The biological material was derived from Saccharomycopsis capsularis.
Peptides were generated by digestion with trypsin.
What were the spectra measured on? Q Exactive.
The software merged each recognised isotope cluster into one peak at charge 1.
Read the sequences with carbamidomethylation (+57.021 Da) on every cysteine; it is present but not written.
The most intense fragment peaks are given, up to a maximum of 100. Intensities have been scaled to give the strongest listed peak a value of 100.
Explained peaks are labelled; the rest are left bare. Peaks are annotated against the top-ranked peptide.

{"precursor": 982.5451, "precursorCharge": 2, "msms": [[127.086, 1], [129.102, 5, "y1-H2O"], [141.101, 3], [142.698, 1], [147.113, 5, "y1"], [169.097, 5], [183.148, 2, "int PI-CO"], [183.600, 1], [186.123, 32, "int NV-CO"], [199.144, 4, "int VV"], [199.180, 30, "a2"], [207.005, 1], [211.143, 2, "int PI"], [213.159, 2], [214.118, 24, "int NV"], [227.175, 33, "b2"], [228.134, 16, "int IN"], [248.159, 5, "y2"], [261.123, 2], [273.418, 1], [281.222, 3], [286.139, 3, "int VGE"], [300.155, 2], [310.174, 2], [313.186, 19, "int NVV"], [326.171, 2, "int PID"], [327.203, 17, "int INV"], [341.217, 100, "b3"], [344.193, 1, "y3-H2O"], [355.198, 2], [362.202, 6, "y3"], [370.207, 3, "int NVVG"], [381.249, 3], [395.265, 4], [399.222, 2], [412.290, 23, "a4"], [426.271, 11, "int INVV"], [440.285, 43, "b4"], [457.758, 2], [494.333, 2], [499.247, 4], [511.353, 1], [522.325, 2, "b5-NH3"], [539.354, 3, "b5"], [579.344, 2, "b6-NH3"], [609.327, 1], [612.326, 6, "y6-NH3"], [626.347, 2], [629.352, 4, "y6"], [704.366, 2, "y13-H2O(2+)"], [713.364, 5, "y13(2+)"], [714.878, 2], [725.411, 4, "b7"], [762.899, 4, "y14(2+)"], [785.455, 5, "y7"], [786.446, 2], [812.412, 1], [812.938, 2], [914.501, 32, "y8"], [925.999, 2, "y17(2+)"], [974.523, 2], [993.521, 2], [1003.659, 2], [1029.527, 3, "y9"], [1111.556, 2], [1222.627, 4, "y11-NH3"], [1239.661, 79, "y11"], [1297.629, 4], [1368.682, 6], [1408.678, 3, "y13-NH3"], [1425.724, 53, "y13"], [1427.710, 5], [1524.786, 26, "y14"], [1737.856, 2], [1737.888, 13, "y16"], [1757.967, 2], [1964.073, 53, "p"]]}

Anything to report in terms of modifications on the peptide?
No modifications to list.

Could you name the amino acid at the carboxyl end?
Lysine, symbol K.

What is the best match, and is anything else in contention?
{"IINVVGEPIDERGPINTK": 0.99}

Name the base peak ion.
Peak at m/z 341.217, assigned b3: the first 3 residues (IIN), charge 1+.

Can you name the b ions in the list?
b2, b3, b4, b5 and b7.